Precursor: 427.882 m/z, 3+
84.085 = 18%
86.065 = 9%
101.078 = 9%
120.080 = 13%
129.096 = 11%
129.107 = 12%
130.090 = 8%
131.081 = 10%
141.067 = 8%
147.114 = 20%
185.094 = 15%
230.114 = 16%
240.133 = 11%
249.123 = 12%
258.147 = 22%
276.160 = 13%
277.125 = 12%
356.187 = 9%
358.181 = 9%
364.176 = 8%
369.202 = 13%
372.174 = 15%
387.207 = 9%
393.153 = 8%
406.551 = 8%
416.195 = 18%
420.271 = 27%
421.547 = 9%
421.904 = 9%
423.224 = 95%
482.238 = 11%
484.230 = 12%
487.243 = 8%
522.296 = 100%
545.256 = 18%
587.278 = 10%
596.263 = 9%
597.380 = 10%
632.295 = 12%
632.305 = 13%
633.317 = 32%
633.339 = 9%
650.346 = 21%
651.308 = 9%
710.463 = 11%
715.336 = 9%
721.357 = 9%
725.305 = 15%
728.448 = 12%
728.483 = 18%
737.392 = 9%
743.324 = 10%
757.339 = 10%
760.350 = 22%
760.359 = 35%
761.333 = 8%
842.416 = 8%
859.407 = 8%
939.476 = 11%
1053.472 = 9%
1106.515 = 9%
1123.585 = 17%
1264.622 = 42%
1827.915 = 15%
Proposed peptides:
#1 (+57.02)-TKEESQVFEK (85%)
#2 something unlisted (15%)
Modified residues: carbamidomethylation on the N-terminus
Molecular formula: C55H88N14O21
Matched intensity: 45%
Measured neutral mass: 1280.624 Da
Residues whose order the peaks leave open: K2-E4
Assigned peaks:
| m/z | ion |
|---|---|
| 522.30 | y4 |
| 423.22 | y3 |
| 633.32 | y5-NH3 |
| 258.15 | y2-H2O |
| 760.35 | b6 |
| 650.35 | y5 |
| 147.11 | y1 |
| 545.26 | b4 |
| 1123.59 | y9 |
| 372.17 | b6-NH3++ |
| 120.08 | imm. F |
| 276.16 | y2 |
| 369.20 | y6++ |
| 632.30 | b5 |
| 743.32 | b6-NH3 |
| 131.08 | a1 |
| 1106.52 | y9-NH3 |
| 737.39 | y6 |
| 859.41 | b7 |

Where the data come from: Experimental condition: organism: Helicobacter pylori. The proteins had been digested by trypsin.